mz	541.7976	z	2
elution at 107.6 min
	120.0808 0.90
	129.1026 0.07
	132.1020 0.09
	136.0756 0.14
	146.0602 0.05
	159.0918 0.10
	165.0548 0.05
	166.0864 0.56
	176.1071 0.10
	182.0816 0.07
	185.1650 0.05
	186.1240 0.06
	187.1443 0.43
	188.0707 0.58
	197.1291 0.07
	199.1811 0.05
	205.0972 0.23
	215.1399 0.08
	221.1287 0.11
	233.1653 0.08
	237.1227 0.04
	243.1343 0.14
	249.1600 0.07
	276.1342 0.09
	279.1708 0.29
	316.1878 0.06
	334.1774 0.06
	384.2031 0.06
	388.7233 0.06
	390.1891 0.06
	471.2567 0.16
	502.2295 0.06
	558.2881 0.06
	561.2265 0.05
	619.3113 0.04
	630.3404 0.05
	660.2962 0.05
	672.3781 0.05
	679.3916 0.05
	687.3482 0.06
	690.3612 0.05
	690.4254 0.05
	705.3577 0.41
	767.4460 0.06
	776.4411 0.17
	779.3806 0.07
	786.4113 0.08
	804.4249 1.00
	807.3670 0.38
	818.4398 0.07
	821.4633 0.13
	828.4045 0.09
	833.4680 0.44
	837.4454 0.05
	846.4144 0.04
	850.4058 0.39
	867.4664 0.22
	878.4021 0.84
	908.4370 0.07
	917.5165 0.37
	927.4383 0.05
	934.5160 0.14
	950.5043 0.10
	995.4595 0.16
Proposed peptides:
1. GKADVSFVLF - 0.99
Mods: none
Formula: C52H79N11O14
Calculated monoisotopic mass: 1081.5808 Da
Share of listed intensity explained: 37%
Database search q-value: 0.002
Protein match: UMP-CMP kinase (CMPK1, P30085)
Position in protein: 110-119
Organism: Homo sapiens
Observed mass: 1081.581 Da
Peak assignments:
| m/z | ion |
|---|---|
| 120.0808 | F immonium |
| 166.0864 | y1 |
| 186.1240 | b2 |
| 279.1708 | y2 |
| 334.1774 | internal-VSF |
| 471.2567 | b5 |
| 558.2881 | b6 |
| 687.3482 | b7-H2O |
| 705.3577 | b7 |
| 786.4113 | b8-H2O |
| 804.4249 | b8 |
| 917.5165 | b9 |

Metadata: The sample derives from Homo sapiens. Sample conditions: material: primary tumor tissue (colon); clinical group: colorectal adenocarcinoma; extract: HLA class I peptides (W6/32 immunoprecipitation). Digestion: none; peptides measured without protease treatment. Instrument | Orbitrap Ascend.